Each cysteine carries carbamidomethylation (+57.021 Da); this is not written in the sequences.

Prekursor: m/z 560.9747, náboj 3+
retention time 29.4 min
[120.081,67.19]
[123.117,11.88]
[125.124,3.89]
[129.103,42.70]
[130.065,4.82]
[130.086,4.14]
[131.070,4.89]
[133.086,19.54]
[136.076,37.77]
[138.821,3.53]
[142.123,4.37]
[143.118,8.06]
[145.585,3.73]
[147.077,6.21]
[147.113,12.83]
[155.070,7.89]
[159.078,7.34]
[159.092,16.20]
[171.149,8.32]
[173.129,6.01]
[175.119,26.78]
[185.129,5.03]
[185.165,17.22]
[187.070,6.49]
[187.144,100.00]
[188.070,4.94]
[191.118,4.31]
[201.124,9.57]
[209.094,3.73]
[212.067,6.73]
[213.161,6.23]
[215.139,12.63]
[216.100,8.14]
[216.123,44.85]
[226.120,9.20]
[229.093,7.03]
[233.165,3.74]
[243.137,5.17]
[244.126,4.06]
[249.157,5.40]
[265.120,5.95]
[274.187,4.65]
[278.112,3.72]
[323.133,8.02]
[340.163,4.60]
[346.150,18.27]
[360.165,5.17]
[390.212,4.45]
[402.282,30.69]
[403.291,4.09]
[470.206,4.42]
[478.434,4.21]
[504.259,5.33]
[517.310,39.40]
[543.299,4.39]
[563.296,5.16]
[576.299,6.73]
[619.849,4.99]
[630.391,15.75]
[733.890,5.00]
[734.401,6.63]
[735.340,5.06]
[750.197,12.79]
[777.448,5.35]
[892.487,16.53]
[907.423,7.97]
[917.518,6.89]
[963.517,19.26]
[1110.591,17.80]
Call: TLNNKFAS[+27.9949]FIDKVR - probable, 90%
PTMs: formylation on S8
Calculated monoisotopic mass: 1679.8995 Da
Mass error: +1.6 ppm
Neutral mass: 1679.902 Da
Matched peaks:
120.081,Imm-F
159.078,int AS[+27.9949]-CO
175.119,y1
187.070,int AS[+27.9949]
187.144,a2
215.139,b2
229.093,int NN
274.187,y2
390.212,int NKF
402.282,y3
504.259,int NNKF
517.310,y4
619.849,y10²⁺
630.391,y5
733.890,y12²⁺
777.448,y6
892.487,y7
963.517,y8
1110.591,y9

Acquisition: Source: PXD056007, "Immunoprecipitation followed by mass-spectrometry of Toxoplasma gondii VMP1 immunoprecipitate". The sample was sourced from Toxoplasma gondii RH. The sample: strain: RH TIR1; material: tachyzoites grown in human foreskin fibroblasts; genotype: parental (RHTIR1); treatment: no auxin (IAA); time: 48 h post-infection; extract: anti-HA immunoprecipitate. Proteins were subjected to digestion with trypsin. Acquisition: HCD on Q Exactive HF.